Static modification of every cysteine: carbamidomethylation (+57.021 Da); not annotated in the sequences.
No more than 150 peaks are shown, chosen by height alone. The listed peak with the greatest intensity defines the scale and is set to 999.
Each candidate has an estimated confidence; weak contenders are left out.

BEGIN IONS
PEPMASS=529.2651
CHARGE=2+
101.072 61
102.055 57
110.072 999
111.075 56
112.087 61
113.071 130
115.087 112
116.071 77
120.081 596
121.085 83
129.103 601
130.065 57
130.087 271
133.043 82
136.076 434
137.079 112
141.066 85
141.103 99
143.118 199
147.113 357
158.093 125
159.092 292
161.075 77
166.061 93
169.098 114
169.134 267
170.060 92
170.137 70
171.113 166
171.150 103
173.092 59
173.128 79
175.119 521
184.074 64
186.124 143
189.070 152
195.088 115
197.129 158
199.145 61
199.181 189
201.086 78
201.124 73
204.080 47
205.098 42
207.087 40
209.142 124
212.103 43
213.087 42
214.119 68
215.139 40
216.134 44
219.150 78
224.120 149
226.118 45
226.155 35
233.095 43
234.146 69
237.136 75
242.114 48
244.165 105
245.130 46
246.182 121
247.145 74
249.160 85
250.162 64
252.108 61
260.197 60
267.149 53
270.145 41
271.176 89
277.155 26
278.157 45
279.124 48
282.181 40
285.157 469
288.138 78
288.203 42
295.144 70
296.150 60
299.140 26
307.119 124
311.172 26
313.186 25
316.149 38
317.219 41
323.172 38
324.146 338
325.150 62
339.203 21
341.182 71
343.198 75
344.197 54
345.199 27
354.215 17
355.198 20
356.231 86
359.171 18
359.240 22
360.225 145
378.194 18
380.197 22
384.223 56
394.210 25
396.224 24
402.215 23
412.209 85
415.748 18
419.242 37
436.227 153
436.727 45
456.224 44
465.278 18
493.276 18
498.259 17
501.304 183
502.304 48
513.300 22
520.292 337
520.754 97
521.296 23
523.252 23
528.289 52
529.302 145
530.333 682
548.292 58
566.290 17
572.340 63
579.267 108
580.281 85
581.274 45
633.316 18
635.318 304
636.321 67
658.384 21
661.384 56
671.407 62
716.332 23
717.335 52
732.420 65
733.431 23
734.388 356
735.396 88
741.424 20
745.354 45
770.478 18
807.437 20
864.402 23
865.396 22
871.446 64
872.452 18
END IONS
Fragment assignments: 110.072 -> immonium H | 111.075 -> immonium H iso1 | 112.087 -> immonium R-NH3 | 158.093 -> y1-NH3 | 159.092 -> immonium W | 175.119 -> y1 | 271.176 -> y2-NH3 | 288.203 -> y2 | 316.149 -> internal VDT | 324.146 -> b2 | 325.150 -> b2 iso1 | 402.215 -> y3-NH3 | 419.242 -> y3 | 436.227 -> y7^2 | 436.727 -> y7^2 iso1 | 520.292 -> y4 | 520.754 -> precursor-NH3^2 | 521.296 -> y4 iso1 | 635.318 -> y5 | 636.321 -> y5 iso1 | 734.388 -> y6 | 735.396 -> y6 iso1 | 871.446 -> y7 | 872.452 -> y7 iso1
Candidate sequences: {"WHVDTMLR": "high"}
Mods: none
Precursor mass error: -1.7 ppm
Bond coverage: 7 of 7
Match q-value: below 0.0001
Source protein: AP-1 complex subunit gamma (NCU04121, Q1K7M9)
Residues: 422-429
Protein's organism: Neurospora crassa
Measured neutral mass: 1056.516 Da
Order taken from the database: none

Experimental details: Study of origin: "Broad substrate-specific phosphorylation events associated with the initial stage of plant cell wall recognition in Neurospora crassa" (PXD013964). The sample was sourced from Neurospora crassa. Sample details: strain: FGSC 2489; genotype: wild type; medium: Vogel's salts, pre-grown on 2% sucrose; treatment: D-galacturonic acid + L-rhamnose; dose: 1 mM each; time: 2 minute. Digestion protease: trypsin. Spectra were acquired on Q Exactive.